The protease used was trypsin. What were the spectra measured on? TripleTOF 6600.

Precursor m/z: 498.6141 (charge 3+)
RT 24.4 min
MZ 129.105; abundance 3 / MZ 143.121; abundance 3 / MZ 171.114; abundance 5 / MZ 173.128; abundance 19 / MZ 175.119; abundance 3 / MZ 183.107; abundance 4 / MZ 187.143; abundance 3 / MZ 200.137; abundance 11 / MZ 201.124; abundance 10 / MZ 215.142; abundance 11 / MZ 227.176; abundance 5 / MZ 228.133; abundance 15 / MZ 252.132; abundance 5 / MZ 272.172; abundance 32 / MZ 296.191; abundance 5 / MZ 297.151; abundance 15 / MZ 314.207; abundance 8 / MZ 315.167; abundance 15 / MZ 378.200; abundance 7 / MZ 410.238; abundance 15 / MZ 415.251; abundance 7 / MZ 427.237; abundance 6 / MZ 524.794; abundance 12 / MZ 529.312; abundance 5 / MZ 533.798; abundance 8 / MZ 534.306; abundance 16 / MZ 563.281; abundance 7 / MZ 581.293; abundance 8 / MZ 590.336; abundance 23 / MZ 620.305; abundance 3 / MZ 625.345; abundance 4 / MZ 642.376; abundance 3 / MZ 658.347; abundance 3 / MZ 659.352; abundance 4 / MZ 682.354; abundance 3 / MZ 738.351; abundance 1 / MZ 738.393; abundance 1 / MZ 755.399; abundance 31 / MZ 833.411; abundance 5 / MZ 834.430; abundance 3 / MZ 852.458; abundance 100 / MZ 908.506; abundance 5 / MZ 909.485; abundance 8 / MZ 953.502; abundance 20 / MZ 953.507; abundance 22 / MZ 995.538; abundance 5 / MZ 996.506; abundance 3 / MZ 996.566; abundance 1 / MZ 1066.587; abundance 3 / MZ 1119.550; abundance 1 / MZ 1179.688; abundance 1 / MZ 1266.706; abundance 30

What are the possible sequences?
GGLSIITPPEKEPR
Est. probability: 0.99

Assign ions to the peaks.
y1 at 175.12, y2 at 272.17, y4 at 529.31, y5 at 658.35, y6 at 755.40, y6++ at 378.20, y7 at 852.46, y8 at 953.51, y9 at 1066.59, y9++ at 533.80, y10 at 1179.69, y10++ at 590.34, y11 at 1266.71, b3 at 228.13, b4 at 315.17, b7 at 642.38, y9-H2O++ at 524.79, y11-NH3++ at 625.35, b4-H2O at 297.15, b5-H2O at 410.24, a3 at 200.14, internal-GL at 171.11, internal-LS-CO at 173.13, internal-LS at 201.12, internal-II at 227.18, internal-LSI at 314.21, internal-PPEKE at 581.29

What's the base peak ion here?
The peak at m/z 852.458 is y7: the last 7 residues (PPEKEPR), charge 1+.